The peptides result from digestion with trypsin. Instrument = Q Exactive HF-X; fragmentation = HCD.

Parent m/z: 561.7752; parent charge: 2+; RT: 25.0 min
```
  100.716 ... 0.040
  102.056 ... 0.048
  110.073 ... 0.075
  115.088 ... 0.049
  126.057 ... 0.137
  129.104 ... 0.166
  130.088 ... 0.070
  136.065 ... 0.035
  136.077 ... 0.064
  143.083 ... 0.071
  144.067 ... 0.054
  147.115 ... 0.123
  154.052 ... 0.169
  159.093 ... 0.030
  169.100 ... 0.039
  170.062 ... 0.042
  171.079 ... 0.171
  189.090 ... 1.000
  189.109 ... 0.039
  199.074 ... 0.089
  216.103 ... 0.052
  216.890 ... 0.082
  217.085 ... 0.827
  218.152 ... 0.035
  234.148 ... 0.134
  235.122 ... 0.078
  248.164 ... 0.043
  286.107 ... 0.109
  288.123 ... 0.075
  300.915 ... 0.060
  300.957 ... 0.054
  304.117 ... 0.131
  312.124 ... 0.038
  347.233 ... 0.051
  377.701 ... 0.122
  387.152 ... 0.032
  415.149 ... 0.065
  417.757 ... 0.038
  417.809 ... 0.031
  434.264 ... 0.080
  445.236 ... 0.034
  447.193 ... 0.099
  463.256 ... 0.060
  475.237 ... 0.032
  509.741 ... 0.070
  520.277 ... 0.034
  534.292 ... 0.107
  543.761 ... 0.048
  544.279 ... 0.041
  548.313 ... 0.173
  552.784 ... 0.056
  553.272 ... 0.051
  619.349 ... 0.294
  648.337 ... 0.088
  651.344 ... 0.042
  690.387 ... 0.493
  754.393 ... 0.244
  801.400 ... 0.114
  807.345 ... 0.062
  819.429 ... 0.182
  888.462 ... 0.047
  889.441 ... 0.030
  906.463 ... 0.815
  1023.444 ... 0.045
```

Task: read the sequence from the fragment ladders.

The precursor at m/z 561.7752, charge 2+, has a neutral mass of 1121.536 Da.

y series, C-terminal end first, starting from the mass of water plus a proton (19.018):
y1 147.115: +128.097 = K
y2 234.148: +87.033 = S
y3 347.233: +113.085 = L/I
y4 434.264: +87.031 = S
y5 548.313: +114.049 = N
y6 619.349: +71.036 = A
y7 690.387: +71.038 = A
y8 819.429: +129.042 = E
y9 906.463: +87.034 = S
Gap from the last y ion to MH+: 216.08 = possibly C + L/I, or D + T, or E + S (order not shown)

b-ion series, N-terminus onward, starting at 1.007 (a proton):
b2 217.085: +216.078 = possibly C + L/I, or D + T, or E + S (order not shown)
b3 304.117: +87.032 = S

Together the steps give [216.078]SEAANSLSK, with each open stretch written as its mass. Each L may be isoleucine.

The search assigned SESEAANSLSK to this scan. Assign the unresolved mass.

- SE: calculated 216.075, observed 216.078
Calculated mass 1121.520 Da; observed 1121.536 Da.

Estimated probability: 99%
Interpreted peaks:
* 189.090 = a2
* 217.085 = b2
* 906.463 = y9
* 690.387 = y7
* 619.349 = y6
* 819.429 = y8
* 548.313 = y5
* 129.104 = y1-18
* 234.148 = y2
* 304.117 = b3
* 147.115 = y1
* 286.107 = b3-18
* 199.074 = b2-18
* 434.264 = y4
* 288.123 = int. SEA
* 143.083 = int. AA
* 130.088 = y1-17
* 509.741 = y10-17(2+)
* 415.149 = b4-18
* 347.233 = y3
* 115.088 = int. AA-28
* 102.056 = imm(E)
* 888.462 = y9-18
* 889.441 = y9-17